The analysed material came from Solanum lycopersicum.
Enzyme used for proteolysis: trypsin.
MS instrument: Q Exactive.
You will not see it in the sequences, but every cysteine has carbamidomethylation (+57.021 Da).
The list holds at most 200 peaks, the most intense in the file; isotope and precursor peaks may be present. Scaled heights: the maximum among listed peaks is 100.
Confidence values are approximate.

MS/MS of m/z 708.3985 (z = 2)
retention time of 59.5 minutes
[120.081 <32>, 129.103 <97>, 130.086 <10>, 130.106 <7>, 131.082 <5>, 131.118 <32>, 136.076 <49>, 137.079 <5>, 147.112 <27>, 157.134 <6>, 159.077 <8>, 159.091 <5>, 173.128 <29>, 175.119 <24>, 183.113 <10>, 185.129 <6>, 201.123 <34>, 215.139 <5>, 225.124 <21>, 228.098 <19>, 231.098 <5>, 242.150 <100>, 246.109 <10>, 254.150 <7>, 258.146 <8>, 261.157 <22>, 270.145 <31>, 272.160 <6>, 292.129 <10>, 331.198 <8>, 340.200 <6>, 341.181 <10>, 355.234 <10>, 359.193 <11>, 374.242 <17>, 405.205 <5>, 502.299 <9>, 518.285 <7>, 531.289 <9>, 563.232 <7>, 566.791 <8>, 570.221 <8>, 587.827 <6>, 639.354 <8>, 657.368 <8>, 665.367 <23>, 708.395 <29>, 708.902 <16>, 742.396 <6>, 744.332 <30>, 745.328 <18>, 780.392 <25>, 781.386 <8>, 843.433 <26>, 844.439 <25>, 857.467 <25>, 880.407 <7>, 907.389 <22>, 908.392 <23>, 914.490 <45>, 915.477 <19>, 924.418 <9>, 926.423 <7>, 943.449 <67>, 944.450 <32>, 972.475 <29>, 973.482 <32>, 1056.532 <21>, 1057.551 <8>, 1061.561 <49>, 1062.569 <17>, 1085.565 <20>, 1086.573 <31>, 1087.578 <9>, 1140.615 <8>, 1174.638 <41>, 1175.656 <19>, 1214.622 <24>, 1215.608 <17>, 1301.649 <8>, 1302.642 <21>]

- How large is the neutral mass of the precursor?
  Take the m/z, subtract 1.00728, multiply what remains by 2, and you get 1414.782 Da.

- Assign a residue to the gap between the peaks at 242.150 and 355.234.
  The interval measures 113.084 and matches leucine or isoleucine (L/I), residue mass 113.084.

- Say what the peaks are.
  120.081 [Imm-F], 129.103 [y(1)-H2O], 130.086 [y(1)-NH3], 130.106 [y(1)-H2O iso1], 147.112 [y(1)], 225.124 [b(2)-NH3], 242.150 [b(2)], 258.146 [y(2)-H2O], 340.200 [internal PNK], 355.234 [b(3)], 405.205 [y(3)], 502.299 [b(4)], 518.285 [y(4)], 531.289 [y(9)++], 587.827 [y(10)++], 639.354 [b(6)-NH3], 708.395 [precursor++], 708.902 [precursor++ iso1], 742.396 [y(6)-H2O], 857.467 [y(7)], 914.490 [y(8)], 1061.561 [y(9)], 1062.569 [y(9) iso1], 1174.638 [y(10)]

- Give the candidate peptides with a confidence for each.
  LQIFGPNKLEEK [99%]
Likely also present: ISSALYDYQLNK/2 at m/z 707.86, with 201.123 [b(2)], 261.157 [y(2)], 359.193 [b(4)], 374.242 [y(3)], 780.392 [y(6)], 943.449 [y(7)], 1056.532 [y(8)]